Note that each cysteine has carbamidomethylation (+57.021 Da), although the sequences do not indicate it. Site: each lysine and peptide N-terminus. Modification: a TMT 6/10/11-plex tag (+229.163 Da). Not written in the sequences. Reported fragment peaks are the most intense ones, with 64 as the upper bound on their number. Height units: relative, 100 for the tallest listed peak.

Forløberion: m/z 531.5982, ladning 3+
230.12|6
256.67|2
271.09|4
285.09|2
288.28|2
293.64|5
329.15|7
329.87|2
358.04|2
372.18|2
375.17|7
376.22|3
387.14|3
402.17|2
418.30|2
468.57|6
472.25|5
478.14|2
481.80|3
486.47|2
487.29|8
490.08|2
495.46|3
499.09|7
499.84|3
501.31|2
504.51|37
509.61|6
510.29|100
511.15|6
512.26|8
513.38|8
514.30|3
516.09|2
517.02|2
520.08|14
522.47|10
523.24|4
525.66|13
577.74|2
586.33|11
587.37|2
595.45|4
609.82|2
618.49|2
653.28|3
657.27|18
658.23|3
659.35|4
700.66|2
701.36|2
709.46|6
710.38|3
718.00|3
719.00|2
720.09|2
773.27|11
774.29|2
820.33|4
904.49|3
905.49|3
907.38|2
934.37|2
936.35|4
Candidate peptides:
* QNNAYNM[+15.9949]HSIR	99%
PTMs: oxidation on M7; Elemental formula: C63[13C]4H106N21[15N]O21S; Monoisotopic mass: 1591.7728 Da; Intensity explained: 34%; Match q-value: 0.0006; Taxon: Mus musculus; Precursor neutral mass: 1591.773 Da; Order not shown by the fragments: Q1-N2, I10-R11
Annotation:
271.09: y2-NH3
375.17: y3
387.14: y6²⁺
472.25: b2
504.51: y8²⁺
512.26: y4
525.66: precursor-H2O³⁺
586.33: b3
587.37: b3 isotope
653.28: b9²⁺
657.27: b4
658.23: b4 isotope
659.35: y5
773.27: y6
774.29: y6 isotope
820.33: b5
934.37: b6
936.35: y7

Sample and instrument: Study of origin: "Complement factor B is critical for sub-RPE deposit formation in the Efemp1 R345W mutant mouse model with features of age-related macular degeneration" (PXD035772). The specimen is from Mus musculus. Proteins were digested with trypsin. The spectra come from Orbitrap Fusion Lumos, and fragmentation was by CID. Fragments were measured at unit resolution, so match them within 0.5 m/z.